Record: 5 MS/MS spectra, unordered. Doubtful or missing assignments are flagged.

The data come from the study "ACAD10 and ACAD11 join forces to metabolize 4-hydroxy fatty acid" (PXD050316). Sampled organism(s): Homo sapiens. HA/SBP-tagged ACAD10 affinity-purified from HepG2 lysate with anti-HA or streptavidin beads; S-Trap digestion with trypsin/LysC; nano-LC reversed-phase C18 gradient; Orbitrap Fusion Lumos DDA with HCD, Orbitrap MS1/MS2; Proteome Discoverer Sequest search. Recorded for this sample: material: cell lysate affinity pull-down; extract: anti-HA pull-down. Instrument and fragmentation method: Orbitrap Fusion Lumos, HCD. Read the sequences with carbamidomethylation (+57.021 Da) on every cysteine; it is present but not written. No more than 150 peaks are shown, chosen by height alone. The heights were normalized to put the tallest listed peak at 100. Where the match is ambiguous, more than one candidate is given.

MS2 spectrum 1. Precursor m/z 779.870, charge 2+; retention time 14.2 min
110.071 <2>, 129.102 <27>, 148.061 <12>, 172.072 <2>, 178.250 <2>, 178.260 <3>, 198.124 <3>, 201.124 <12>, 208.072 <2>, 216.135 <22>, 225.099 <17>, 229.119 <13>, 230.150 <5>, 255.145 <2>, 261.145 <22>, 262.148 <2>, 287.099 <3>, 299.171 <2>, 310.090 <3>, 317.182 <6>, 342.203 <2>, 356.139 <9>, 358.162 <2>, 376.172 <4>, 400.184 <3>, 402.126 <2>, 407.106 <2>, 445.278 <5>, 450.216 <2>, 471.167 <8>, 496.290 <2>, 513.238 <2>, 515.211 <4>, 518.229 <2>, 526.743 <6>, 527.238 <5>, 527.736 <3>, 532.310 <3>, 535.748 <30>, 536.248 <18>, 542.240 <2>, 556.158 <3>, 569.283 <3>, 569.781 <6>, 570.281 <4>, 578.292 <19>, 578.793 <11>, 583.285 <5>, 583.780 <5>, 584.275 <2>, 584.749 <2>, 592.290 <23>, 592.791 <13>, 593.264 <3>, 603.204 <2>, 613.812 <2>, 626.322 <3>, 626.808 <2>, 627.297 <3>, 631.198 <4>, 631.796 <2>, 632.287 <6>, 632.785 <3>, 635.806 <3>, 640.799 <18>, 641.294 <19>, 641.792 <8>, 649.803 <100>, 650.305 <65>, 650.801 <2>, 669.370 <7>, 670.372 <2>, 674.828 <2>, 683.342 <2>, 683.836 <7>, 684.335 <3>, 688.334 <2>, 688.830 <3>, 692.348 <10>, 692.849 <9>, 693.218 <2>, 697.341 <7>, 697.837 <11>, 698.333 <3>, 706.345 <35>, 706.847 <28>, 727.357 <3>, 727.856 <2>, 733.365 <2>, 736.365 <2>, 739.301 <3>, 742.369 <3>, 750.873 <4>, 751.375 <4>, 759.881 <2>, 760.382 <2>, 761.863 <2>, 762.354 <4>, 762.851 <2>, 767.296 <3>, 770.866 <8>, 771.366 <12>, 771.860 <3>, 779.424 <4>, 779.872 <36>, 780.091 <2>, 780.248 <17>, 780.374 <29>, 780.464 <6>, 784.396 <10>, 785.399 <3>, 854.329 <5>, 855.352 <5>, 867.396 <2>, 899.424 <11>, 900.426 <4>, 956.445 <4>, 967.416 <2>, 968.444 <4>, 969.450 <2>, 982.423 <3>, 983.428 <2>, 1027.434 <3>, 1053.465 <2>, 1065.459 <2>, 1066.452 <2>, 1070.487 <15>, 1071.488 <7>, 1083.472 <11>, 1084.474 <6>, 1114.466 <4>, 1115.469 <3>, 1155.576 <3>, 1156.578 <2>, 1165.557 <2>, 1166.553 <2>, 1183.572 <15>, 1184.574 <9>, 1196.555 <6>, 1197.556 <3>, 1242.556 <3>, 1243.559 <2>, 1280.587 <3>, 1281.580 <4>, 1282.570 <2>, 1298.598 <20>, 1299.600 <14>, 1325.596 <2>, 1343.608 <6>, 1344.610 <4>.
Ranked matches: {"SKTKSHDDGNIDLE": "confident"}
Ions assigned: b12 2+ at 649.803; b12 2+ M+1 at 650.305; precursor 2+ at 779.872; b13 2+ at 706.345; b10 2+ at 535.748; precursor 2+ M+1 at 780.374; b13 2+ M+1 at 706.847; b11 2+ at 592.290; y2 at 261.145; b2 at 216.135; b12 at 1298.598; b12-NH3 2+ at 641.294; b10 2+ M+1 at 536.248; b12-H2O 2+ at 640.799; SH internal at 225.099; b10 at 1070.487; b11 at 1183.572; b12 M+1 at 1299.600; b11 2+ M+1 at 592.791; ID internal at 229.119; ID-CO internal at 201.124; precursor-NH3 2+ at 771.366; y1 at 148.061; b13-NH3 2+ at 697.837; b8 at 899.424; b7 at 784.396; b11 M+1 at 1184.574; b12-NH3 2+ M+1 at 641.792; precursor-H2O 2+ at 770.866; b13-H2O 2+ at 697.341; b10 M+1 at 1071.488; b6 at 669.370; y12 at 1343.608; b3 at 317.182; b10-H2O 2+ at 526.743; b10-NH3 2+ at 527.238; KT internal at 230.150; b4 at 445.278; b11-NH3 2+ at 583.780; b11-H2O 2+ at 583.285; y12 M+1 at 1344.610; y3 at 376.172; y10 at 1114.466; b8 M+1 at 900.426; b12-NH3 at 1281.580; b9 at 956.445; a11 at 1155.576; DGNI internal at 400.184; b5 at 532.310; b13-NH3 2+ M+1 at 698.333; b2-H2O at 198.124; b12-H2O at 1280.587; DGN internal at 287.099; b7 M+1 at 785.399; precursor-NH3 2+ M+1 at 771.860; y10 M+1 at 1115.469; b10-NH3 2+ M+1 at 527.736; y11 at 1242.556; y9 at 1027.434; y13-H2O 2+ at 727.357; b11-NH3 at 1166.553; DDGN internal at 402.126; b11-H2O at 1165.557; b10-NH3 at 1053.465; b8 2+ at 450.216; a11 M+1 at 1156.578; y2 M+1 at 262.148; b6 M+1 at 670.372; b3-H2O at 299.171; y3-H2O at 358.162; y11 M+1 at 1243.559; GN internal at 172.072; y13-H2O 2+ M+1 at 727.856; b12 2+ M+2 at 650.801; IDL internal at 342.203; y12-H2O at 1325.596; immonium H at 110.071

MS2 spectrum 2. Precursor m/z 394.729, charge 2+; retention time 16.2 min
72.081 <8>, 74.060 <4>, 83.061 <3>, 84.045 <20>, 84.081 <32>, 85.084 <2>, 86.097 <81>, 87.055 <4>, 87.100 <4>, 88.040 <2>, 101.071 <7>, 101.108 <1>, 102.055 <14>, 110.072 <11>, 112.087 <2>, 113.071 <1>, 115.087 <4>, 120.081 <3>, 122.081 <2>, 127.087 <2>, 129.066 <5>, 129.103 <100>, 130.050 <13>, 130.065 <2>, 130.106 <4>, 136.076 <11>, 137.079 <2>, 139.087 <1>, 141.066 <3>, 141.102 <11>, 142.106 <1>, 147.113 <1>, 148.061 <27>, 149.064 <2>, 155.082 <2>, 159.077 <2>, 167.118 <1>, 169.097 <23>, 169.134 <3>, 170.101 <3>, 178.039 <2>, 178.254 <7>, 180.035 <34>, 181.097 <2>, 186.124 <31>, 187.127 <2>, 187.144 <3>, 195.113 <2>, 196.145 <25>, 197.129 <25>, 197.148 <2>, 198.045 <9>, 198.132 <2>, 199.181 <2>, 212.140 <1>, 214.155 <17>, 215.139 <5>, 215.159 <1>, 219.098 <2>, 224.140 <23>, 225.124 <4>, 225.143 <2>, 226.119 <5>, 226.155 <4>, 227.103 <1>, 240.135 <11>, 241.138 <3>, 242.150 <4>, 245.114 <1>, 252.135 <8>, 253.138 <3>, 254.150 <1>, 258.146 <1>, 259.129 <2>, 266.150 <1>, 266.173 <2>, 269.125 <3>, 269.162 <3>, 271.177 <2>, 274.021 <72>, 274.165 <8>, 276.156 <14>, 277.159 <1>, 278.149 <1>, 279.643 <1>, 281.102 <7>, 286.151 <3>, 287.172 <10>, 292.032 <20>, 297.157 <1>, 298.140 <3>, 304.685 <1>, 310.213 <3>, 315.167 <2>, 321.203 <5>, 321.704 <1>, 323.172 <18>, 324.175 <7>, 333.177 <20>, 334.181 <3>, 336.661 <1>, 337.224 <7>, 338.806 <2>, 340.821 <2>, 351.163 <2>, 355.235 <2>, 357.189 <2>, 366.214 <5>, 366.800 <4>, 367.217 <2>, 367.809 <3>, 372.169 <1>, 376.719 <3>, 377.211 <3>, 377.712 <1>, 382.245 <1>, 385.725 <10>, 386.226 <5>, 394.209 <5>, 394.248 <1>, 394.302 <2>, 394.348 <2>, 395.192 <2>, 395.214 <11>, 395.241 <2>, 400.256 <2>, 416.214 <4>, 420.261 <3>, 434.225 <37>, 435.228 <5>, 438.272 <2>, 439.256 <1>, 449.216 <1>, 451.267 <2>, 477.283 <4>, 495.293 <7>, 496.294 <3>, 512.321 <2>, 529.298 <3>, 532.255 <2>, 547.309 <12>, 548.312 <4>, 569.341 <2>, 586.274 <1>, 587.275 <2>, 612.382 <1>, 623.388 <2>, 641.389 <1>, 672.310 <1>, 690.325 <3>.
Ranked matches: {"QLITGKE": "fairly confident"}
Ions assigned: immonium L/I at 86.097; y4 at 434.225; immonium K-NH3 at 84.081; y1 at 148.061; b2-H2O at 224.140; immonium E-H2O at 84.045; y3 at 333.177; a2 at 214.155; y2 at 276.156; immonium E at 102.055; y1-H2O at 130.050; y5 at 547.309; TGK internal at 287.172; precursor-H2O 2+ at 385.725; a1 at 101.071; b5-H2O at 495.293; b3-H2O at 337.224; y4 M+1 at 435.228; b6 2+ at 321.203; precursor-H2O 2+ M+1 at 386.226; y4-H2O at 416.214; immonium L/I M+1 at 87.100; b2 at 242.150; immonium T at 74.060; y5 M+1 at 548.312; b2-NH3 at 225.124; y5-H2O at 529.298; TGK-H2O internal at 269.162; b5-H2O M+1 at 496.294; y3 M+1 at 334.181; b2-H2O M+1 at 225.143; immonium K-NH3 M+1 at 85.084; y2-NH3 at 259.129; b6-H2O at 623.388; ITGK internal at 400.256; b4-H2O at 438.272; b3 at 355.235; y1 M+1 at 149.064; y3-H2O at 315.167; a2 M+1 at 215.159; immonium K at 101.108; b6 2+ M+1 at 321.704; y2 M+1 at 277.159; b4-NH3 at 439.256; y2-H2O at 258.146

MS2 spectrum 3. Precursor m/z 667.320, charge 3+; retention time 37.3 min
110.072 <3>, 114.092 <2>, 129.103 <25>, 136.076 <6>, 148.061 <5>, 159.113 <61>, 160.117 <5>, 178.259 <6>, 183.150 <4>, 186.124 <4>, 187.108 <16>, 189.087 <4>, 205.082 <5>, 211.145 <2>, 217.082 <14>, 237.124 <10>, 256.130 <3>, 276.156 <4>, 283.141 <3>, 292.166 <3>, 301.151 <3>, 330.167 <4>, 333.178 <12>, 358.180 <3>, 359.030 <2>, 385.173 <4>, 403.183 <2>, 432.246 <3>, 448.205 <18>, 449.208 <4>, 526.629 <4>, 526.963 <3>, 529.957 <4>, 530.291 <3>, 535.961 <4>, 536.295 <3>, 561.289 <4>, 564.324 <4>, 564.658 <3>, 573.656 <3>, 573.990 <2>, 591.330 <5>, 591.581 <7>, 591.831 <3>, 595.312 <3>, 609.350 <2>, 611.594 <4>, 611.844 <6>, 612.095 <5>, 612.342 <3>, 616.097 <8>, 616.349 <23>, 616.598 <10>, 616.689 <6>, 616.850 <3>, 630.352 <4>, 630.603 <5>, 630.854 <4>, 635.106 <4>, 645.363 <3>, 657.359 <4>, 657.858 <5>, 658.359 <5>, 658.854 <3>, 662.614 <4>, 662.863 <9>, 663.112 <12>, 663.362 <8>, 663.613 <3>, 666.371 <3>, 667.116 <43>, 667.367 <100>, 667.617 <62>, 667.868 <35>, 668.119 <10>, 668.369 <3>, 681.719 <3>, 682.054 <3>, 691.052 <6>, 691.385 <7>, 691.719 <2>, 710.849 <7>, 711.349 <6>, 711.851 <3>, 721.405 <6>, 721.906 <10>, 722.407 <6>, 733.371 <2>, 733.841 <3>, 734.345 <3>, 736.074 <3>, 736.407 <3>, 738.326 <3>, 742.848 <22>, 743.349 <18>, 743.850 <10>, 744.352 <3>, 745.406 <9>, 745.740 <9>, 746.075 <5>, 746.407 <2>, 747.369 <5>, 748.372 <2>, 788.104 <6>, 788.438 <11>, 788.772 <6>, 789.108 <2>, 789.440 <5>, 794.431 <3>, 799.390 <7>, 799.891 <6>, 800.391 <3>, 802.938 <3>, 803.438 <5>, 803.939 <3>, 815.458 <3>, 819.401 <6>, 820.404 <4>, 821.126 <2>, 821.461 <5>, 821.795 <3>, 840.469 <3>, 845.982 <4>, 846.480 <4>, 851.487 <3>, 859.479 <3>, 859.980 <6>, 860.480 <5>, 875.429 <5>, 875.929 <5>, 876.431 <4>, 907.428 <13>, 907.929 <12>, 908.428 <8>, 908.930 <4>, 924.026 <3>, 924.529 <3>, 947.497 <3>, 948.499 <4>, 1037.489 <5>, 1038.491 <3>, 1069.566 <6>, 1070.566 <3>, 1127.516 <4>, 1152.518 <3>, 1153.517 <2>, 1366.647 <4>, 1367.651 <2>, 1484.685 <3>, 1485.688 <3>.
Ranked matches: none found

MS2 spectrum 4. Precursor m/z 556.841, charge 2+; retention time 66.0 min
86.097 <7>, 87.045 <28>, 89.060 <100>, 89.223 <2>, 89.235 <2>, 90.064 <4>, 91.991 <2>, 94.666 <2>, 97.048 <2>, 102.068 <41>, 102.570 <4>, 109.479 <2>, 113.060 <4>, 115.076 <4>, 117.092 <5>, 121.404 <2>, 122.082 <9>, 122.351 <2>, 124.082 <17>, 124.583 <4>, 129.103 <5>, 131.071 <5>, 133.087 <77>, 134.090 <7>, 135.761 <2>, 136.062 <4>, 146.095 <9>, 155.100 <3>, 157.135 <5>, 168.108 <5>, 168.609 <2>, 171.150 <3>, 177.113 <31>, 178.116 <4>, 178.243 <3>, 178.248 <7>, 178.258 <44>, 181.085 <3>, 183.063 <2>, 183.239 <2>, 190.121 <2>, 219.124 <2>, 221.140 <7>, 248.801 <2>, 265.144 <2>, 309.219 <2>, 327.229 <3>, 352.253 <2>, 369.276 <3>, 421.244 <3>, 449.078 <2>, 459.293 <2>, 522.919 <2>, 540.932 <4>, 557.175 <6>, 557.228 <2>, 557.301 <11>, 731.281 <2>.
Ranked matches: unknown

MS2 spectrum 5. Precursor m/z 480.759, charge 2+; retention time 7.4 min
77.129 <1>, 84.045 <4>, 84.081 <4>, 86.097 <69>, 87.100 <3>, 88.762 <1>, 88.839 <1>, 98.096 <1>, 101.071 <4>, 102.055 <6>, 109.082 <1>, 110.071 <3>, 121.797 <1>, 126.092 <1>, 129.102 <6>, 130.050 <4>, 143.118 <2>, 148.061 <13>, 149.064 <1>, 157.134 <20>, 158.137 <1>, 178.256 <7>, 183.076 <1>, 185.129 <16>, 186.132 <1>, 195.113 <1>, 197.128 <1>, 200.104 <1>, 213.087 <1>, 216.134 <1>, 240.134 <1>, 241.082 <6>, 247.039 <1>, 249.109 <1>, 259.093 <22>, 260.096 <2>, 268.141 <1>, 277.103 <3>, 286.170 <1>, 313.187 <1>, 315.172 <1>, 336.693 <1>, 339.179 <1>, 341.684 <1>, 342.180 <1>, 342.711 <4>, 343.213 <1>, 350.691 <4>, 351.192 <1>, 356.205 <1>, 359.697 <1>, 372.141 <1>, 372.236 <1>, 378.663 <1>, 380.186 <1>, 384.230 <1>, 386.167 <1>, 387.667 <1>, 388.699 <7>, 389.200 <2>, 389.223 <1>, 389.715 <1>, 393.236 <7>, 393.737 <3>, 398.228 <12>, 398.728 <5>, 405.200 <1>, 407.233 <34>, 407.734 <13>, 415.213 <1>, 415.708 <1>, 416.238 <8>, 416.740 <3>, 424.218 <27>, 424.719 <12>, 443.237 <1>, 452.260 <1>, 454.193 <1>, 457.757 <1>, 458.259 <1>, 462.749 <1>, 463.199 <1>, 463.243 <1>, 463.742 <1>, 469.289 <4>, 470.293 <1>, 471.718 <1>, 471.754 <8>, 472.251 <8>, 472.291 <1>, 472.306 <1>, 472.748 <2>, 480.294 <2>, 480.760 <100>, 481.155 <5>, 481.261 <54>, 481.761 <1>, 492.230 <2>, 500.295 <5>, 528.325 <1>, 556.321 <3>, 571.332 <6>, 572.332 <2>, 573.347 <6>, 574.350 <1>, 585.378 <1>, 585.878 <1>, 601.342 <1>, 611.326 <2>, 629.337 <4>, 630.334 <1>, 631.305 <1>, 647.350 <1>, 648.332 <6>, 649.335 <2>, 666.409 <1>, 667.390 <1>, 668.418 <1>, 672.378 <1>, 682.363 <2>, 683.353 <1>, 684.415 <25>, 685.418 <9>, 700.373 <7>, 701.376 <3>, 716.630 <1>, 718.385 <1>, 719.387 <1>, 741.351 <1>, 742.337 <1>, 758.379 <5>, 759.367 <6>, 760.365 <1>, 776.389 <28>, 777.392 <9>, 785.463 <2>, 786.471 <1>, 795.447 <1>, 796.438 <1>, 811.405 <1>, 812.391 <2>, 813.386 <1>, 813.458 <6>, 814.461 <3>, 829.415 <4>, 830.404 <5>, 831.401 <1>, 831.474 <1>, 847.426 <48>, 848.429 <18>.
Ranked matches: {"IAQRSKEE": "fairly confident"}
Ions assigned: precursor 2+ at 480.760; immonium L/I at 86.097; precursor 2+ M+1 at 481.261; y7 at 847.426; b7 2+ at 407.233; y6 at 776.389; y7 2+ at 424.218; b6 at 684.415; y2-H2O at 259.093; a2 at 157.134; y7 M+1 at 848.429; b2 at 185.129; y1 at 148.061; b7 2+ M+1 at 407.734; b7-H2O 2+ at 398.228; y7 2+ M+1 at 424.719; y6 M+1 at 777.392; b6 M+1 at 685.418; precursor-H2O 2+ at 471.754; y6 2+ at 388.699; b7 at 813.458; immonium E at 102.055; y5 at 648.332; y6-NH3 at 759.367; b7-H2O 2+ M+1 at 398.728; y7-NH3 at 830.404; y6-H2O at 758.379; QRSK internal at 500.295; immonium Q at 101.071; y7-H2O at 829.415; y1-H2O at 130.050; b4 at 469.289; b6 2+ at 342.711; immonium K-NH3 at 84.081; immonium E-H2O at 84.045; y2 at 277.103; b7 M+1 at 814.461; immonium L/I M+1 at 87.100; b5 at 556.321; y5 M+1 at 649.335; y6 2+ M+1 at 389.200; y2-H2O M+1 at 260.096; a7 at 785.463; y4 at 492.230; a2 M+1 at 158.137; y7-H2O 2+ at 415.213; y6-NH3 M+1 at 760.365; y7-NH3 2+ at 415.708; a5 at 528.325; SK internal at 216.134; y3 at 405.200; b2 M+1 at 186.132; b3 at 313.187; y6-NH3 2+ at 380.186; y7-NH3 M+1 at 831.401; b6 2+ M+1 at 343.213; y5-NH3 at 631.305; b7-NH3 at 796.438; b6-NH3 at 667.390; b4 M+1 at 470.293; b7-H2O at 795.447; AQR internal at 356.205; AQ internal at 200.104; b6-H2O at 666.409; y1 M+1 at 149.064; a7 M+1 at 786.471; RSK internal at 372.236; precursor 2+ M+2 at 481.761; AQRS internal at 443.237; b4-NH3 at 452.260